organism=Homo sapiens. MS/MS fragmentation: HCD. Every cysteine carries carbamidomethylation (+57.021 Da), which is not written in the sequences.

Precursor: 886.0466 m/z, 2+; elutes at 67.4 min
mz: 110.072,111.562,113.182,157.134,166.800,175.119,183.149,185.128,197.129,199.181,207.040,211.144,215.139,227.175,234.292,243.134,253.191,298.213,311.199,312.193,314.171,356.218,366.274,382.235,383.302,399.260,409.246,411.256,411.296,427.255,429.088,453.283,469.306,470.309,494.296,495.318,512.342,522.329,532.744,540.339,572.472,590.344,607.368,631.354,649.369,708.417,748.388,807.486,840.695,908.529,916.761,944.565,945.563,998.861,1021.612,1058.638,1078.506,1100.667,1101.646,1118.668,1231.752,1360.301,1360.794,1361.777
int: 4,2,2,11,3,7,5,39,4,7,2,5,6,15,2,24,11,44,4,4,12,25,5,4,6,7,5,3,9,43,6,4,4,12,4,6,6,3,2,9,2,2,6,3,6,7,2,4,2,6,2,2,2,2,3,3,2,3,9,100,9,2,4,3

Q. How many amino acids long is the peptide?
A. It has 16 residues.

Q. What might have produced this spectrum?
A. IALLEIPLTVTHPVVR
Confidence: 99%
Close rivals: n/a

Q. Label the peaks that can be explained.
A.
110.07	imm H
157.13	a2
175.12	y1
183.15	int. IP-CO
185.13	b2
197.13	int. PV
199.18	int. LL-CO
211.14	int. IP
215.14	int. LT
227.18	int. LL
243.13	int. LE
298.21	b3
312.19	int. PLT
356.22	int. LLE
383.30	a4
411.30	b4
427.26	int. ALLE
453.28	y4-NH3
470.31	y4
512.34	a5
522.33	b5-H2O
540.34	b5
590.34	y5-NH3
607.37	y5
649.37	int. PLTVTH
708.42	y6
807.49	y7
908.53	y8
1021.61	y9
1100.67	y10-H2O
1101.65	y10-NH3
1118.67	y10
1231.75	y11
1360.79	y12

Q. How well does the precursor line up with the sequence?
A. Error +1.1 ppm vs. calculated m/z 886.0456.

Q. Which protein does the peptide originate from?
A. Alpha-2-macroglobulin (A2M, P01023), residues 1107 to 1122.

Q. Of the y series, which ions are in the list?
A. y1, y4, y5, y6, y7, y8, y9, y10, y11 and y12.

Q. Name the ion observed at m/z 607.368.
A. The ion observed at m/z 607.368 is y5. It represents the last 5 residues (HPVVR), charge 1+.